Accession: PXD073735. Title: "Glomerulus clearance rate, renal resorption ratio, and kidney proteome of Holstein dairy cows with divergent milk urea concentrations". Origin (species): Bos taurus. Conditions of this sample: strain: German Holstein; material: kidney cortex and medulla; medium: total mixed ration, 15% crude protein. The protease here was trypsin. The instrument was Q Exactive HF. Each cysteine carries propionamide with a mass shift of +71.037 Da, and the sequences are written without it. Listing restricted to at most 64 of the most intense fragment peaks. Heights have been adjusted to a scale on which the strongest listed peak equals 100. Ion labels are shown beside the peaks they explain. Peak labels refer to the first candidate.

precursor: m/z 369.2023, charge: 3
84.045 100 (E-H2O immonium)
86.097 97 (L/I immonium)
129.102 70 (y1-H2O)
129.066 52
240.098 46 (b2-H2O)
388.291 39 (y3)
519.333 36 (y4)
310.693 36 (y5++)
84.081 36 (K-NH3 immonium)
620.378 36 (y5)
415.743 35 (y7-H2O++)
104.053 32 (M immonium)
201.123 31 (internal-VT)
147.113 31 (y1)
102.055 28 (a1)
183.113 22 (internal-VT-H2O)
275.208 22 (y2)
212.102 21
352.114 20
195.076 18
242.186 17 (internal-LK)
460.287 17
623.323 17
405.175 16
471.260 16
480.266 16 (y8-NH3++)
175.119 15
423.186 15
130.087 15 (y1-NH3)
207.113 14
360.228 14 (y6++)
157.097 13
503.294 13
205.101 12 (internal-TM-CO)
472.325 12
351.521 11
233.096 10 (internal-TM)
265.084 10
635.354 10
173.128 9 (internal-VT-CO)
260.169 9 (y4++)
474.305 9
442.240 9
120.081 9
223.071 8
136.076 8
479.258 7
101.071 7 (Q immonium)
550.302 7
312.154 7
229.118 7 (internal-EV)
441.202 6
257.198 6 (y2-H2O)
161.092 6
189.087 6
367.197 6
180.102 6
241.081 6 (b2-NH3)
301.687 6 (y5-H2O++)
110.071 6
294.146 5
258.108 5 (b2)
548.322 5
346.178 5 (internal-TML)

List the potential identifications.
EQEVTMLKK, very strong

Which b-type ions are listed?
b2.

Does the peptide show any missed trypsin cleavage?
Yes, 1: after K8.